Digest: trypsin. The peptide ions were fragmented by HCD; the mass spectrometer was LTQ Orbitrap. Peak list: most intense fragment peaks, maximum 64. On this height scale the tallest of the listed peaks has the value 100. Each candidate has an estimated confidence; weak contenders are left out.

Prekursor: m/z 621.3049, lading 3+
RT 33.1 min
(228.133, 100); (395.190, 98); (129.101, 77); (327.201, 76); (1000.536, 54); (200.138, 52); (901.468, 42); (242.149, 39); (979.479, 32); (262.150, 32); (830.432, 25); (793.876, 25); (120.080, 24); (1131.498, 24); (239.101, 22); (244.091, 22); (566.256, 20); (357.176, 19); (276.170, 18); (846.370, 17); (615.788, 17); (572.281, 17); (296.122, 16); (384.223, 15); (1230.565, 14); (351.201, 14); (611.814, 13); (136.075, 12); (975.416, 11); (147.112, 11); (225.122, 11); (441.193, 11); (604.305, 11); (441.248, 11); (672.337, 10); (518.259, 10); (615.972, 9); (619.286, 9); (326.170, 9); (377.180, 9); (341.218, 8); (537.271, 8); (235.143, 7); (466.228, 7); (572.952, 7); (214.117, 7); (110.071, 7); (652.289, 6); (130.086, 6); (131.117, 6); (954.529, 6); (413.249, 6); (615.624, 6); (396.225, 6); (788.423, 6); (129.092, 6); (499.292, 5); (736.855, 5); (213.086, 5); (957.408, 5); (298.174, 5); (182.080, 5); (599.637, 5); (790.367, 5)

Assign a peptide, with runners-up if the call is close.
1. FKNEIVGVEGHDAN(deam)GFK [confident]

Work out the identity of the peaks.
y1	147.112
y3	351.201
y4	466.228
y5	537.271
y6	652.289
y8	846.370
y9	975.416
y11	1131.498
y11++	566.256
y12	1230.565
y12++	615.788
y13++	672.337
y14++	736.855
y15++	793.876
y16+++	572.281
b2	276.170
b7	788.423
y1-H2O	129.101
y1-NH3	130.086
y9-H2O	957.408
precursor-NH3+++	615.624
int AN(deam)G	244.091
int NEI	357.176
imm(H)	110.071
imm(F)	120.080